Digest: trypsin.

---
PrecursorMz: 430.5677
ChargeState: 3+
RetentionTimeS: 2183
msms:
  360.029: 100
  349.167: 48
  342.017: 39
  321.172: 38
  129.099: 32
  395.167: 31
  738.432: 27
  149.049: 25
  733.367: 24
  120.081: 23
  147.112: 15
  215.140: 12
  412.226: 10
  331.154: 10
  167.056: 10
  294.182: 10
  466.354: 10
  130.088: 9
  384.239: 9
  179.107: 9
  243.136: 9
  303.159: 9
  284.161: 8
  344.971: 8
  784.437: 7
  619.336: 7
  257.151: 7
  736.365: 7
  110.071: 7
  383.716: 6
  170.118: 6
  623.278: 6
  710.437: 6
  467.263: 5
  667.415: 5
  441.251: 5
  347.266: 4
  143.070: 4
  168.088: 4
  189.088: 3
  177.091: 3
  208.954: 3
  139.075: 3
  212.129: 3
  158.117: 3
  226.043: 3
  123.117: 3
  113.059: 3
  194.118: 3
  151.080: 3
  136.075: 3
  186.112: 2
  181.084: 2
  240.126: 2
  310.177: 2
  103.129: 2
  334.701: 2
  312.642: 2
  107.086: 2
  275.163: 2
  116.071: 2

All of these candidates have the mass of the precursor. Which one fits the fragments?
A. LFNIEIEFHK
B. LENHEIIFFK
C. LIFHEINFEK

Option B.

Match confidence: 99%
Explained peaks: immonium F = 120.081, y1 = 147.112, a2 = 215.140, y2 = 294.182, y1-NH3 = 130.088, b2 = 243.136, b6 = 736.365, immonium H = 110.071, b5 = 623.278, y7^2 = 467.263, y5 = 667.415, y3 = 441.251